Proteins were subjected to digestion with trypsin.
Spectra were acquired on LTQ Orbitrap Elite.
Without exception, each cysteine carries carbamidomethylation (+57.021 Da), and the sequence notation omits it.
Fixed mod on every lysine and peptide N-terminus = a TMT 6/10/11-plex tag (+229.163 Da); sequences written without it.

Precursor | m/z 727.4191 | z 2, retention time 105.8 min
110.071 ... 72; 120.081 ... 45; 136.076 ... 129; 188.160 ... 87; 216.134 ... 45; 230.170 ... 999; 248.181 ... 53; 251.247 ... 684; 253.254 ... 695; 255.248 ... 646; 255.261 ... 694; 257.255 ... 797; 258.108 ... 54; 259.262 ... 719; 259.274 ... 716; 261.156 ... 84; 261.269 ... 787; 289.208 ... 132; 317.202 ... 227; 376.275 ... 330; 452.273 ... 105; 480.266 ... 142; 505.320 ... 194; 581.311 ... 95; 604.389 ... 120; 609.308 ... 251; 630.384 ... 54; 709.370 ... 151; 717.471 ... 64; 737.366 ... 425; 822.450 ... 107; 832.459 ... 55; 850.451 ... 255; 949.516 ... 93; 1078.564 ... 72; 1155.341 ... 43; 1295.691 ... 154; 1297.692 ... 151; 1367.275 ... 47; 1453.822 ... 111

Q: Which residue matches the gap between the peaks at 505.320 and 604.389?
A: Spacing 99.069 -> valine (V), residue mass 99.068.

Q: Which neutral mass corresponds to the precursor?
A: 1452.824 Da, found by subtracting 1.00728 from the m/z and multiplying the difference by 2.

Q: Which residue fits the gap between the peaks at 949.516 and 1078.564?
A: The interval measures 129.048 and matches glutamate (E), residue mass 129.043.

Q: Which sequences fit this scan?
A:
* SYEQLVEK | 99%

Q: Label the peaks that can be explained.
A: y1 = 376.275, y2 = 505.320, y3 = 604.389, y4 = 717.471, b1 = 317.202, b2 = 480.266, b3 = 609.308, b4 = 737.366, b5 = 850.451, b6 = 949.516, b7 = 1078.564, a1 = 289.208, a2 = 452.273, a3 = 581.311, a4 = 709.370, a5 = 822.450, precursor = 1453.822, immonium Y = 136.076, whole tag = 230.170

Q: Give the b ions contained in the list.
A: b1, b2, b3, b4, b5, b6 and b7.

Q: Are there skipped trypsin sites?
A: The peptide contains none.

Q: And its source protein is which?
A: E3 ubiquitin-protein ligase (MGAL_10B041534, A0A8B6GSM7), residues 830 to 837.

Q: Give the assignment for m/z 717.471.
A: Ion: y4. m/z: 717.471. Corresponds to the last 4 residues (LVEK), charge 1+.